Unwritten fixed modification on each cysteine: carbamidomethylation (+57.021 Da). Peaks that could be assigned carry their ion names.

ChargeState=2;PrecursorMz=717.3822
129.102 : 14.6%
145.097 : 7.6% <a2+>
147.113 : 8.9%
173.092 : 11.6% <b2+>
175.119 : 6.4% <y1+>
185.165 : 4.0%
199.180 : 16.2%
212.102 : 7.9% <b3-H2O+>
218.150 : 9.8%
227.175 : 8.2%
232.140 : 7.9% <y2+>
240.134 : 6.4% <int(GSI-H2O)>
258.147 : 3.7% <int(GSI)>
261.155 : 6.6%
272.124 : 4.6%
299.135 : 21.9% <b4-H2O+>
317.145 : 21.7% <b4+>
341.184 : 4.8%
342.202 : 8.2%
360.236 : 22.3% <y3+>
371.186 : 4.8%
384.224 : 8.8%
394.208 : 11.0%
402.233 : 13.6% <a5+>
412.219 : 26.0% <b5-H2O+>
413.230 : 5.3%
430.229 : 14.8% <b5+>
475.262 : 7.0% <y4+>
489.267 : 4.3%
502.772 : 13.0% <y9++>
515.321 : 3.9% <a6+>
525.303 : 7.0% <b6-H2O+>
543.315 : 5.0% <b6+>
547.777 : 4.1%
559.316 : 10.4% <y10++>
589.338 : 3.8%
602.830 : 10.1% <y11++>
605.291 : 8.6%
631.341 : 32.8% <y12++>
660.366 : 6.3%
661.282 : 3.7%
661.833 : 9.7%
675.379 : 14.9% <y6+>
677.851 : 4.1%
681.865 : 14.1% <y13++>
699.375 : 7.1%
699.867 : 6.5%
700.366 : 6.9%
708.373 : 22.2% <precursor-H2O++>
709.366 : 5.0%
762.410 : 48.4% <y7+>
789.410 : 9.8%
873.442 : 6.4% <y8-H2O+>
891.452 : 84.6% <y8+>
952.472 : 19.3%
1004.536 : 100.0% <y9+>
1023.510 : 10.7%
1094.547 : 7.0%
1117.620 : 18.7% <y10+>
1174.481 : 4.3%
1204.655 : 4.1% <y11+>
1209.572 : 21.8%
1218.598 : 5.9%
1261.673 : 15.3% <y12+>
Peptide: ATGSIIESSLDKGR
Estimated confidence: 99%
Molecular formula: C59H104N18O23 | Intensity explained: 69% | Bonds covered: 12 of 13 | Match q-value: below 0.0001 | Measured neutral mass: 1432.750 Da | Stretches of unproven order: S9-L10
Probably mixed in: ILDAAYEAAKGDAK/2 at m/z 718.37, with 147.113 (y1+) | 218.150 (y2+) | 227.175 (b2+) | 342.202 (b3+) | 660.366 (y7+) | 789.410 (y8+) | 952.472 (y9+) | 1023.510 (y10+) | 1094.547 (y11+) | 1209.572 (y12+) | 1218.598 (b12+)

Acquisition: The peptides result from digestion with trypsin. Tandem mass spectra were obtained on Orbitrap Exploris 480 by means of HCD fragmentation.